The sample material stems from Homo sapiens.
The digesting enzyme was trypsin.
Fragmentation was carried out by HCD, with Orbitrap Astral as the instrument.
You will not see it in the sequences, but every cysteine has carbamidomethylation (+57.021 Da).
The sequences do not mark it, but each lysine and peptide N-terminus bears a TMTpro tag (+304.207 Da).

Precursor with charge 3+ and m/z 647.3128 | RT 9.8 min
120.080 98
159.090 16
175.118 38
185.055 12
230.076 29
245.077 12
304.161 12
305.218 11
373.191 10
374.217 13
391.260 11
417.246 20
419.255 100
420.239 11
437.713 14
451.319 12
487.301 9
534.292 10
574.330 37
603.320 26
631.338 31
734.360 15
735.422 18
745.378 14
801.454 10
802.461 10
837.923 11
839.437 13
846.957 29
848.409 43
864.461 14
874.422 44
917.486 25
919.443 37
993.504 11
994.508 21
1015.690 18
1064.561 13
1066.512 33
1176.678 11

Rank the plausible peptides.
{"NPDNEFANMWIER": "99%"}

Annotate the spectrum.
- immonium F, 120.080
- immonium W, 159.090
- y1, 175.118
- int. DN, 230.076
- y2, 304.161
- a1, 391.260
- y3, 417.246
- b1, 419.255
- y4, 603.320
- b3, 631.338
- y5, 734.360
- b4, 745.378
- y6, 848.409
- b5, 874.422
- y7, 919.443
- y8, 1066.512

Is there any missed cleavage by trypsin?
Missed cleavages: none.

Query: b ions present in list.
b1, b3, b4 and b5.

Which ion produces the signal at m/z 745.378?
The ion b4 gives the peak at m/z 745.378; it corresponds to the first 4 residues (NPDN), charge 1+.

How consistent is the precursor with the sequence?
By calculation the m/z is 647.3146, which means an error of -2.7 ppm.